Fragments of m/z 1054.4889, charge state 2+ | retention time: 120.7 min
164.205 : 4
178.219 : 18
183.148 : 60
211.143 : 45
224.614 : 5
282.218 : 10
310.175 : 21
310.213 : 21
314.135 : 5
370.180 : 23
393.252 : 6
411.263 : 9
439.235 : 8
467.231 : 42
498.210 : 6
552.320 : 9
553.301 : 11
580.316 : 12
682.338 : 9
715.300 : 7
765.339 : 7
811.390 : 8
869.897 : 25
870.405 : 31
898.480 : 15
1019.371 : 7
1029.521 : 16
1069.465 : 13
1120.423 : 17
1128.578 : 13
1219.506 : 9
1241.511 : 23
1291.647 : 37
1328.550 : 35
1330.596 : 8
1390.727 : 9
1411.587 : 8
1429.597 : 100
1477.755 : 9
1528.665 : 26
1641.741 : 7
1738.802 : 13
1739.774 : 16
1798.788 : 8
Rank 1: C(+39.99)ILPLVTSGDEEEEKDYK
How sure: 70%
Fragment ions:
1429.597 → y12
183.148 → int LP-CO
211.143 → int LP
467.231 → b4
1328.550 → y11
870.405 → y15²⁺ 13C
1528.665 → y13
869.897 → y15²⁺
1241.511 → y10
370.180 → b3
310.175 → y2
310.213 → int PLV
1738.802 → y15
1069.465 → y8
580.316 → b5
553.301 → y4
682.338 → y5
552.320 → a5
1411.587 → y12-H2O
811.390 → y6
1798.788 → b16
439.235 → a4
1641.741 → y14
715.300 → y12²⁺

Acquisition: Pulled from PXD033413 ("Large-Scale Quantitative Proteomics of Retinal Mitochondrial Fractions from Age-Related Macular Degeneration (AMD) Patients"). Source organism: Homo sapiens. The digest was prepared with trypsin. Instrument of acquisition: Orbitrap Fusion Lumos.